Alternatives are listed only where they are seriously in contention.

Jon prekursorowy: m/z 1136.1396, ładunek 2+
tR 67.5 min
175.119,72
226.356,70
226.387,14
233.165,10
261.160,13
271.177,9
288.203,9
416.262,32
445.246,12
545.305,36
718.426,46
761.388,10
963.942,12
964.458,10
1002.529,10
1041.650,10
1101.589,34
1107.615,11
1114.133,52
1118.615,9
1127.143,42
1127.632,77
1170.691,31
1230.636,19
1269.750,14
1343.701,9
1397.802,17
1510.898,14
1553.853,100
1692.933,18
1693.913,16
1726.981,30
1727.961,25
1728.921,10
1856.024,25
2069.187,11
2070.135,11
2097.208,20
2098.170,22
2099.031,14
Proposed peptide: LFTTVRPLIEVQLSEEQIR, probability 99%
Mods: none | Elemental formula: C102H171N27O31 | Precursor mass error: +0.5 ppm | Cleavages seen: 11 of 18 | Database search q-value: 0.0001 | Protein match: Unconventional myosin-XVIIIa (MYO18A, Q92614) | Location: 1239-1257
Explained peaks: {"y13": 1553.853, "prec-NH3++": 1127.632, "y1": 175.119, "b6": 718.426, "prec-H2O++": 1127.143, "y4": 545.305, "y9": 1101.589, "y3": 416.262, "b10": 1170.691, "b15": 1726.981, "b16": 1856.024, "y10": 1230.636, "y14-NH3": 1692.933, "b12": 1397.802, "b11": 1269.750, "b13": 1510.898, "b2": 261.160, "b4-H2O": 445.246, "a2": 233.165, "y8": 1002.529, "b9": 1041.650, "y6": 761.388, "y2-NH3": 271.177, "y2": 288.203}

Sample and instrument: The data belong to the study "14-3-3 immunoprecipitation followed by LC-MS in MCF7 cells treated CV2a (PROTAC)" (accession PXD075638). The analysed material came from Homo sapiens. Experimental condition: strain: MCF7; material: cells; extract: pan-14-3-3 immunoprecipitation. Digestion protease: trypsin. The instrument was Orbitrap Exploris 480, and the fragmentation method was HCD.